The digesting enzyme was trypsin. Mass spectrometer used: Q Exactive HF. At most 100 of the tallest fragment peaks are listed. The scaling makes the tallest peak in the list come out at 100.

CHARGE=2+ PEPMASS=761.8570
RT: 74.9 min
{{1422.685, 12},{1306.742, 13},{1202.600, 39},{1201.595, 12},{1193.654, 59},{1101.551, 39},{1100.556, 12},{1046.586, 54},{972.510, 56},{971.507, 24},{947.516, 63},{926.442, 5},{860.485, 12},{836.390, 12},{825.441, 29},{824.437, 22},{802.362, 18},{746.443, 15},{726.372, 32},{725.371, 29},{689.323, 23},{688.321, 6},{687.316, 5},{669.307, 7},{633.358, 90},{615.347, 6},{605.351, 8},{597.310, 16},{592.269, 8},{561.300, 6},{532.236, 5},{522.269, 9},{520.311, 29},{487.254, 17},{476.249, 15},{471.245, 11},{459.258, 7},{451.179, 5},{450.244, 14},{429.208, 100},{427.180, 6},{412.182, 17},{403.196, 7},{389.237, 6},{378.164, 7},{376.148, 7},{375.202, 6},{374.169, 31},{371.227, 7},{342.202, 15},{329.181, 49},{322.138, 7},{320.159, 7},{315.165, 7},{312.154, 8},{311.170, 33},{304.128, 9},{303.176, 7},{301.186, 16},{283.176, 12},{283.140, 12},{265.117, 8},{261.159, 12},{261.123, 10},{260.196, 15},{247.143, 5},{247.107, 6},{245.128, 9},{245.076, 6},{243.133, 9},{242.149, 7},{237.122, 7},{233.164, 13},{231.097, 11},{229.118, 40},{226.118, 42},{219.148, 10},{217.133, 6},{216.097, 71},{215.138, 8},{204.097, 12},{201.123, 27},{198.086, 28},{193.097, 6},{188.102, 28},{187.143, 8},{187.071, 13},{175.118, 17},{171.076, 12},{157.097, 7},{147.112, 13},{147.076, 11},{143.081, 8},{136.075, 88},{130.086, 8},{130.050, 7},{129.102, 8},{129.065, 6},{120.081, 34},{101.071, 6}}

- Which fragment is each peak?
  147.076 y1, 204.097 y2, 429.208 y4, 592.269 y5, 689.323 y6, 836.390 y7, 229.118 b2, 342.202 b3, 471.245 b4, 687.316 b6, 129.065 y1-18, 130.050 y1-17, 187.071 y2-17, 412.182 y4-17, 669.307 b6-18, 201.123 a2, 283.140 int(PQG), 374.169 int(EFP), 101.071 Imm-Q, 120.081 Imm-F, 136.075 Imm-Y

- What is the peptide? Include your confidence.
  DLLESEFPYPQGQ (firm, 99%)
Another precursor seems to contribute: VGYTEFVQFFQR (2+, m/z 760.88): 157.097 b2, 175.118 y1, 303.176 y2, 320.159 b3, 450.244 y3, 597.310 y4, 725.371 y5, 824.437 y6, 971.507 y7, 1201.595 y9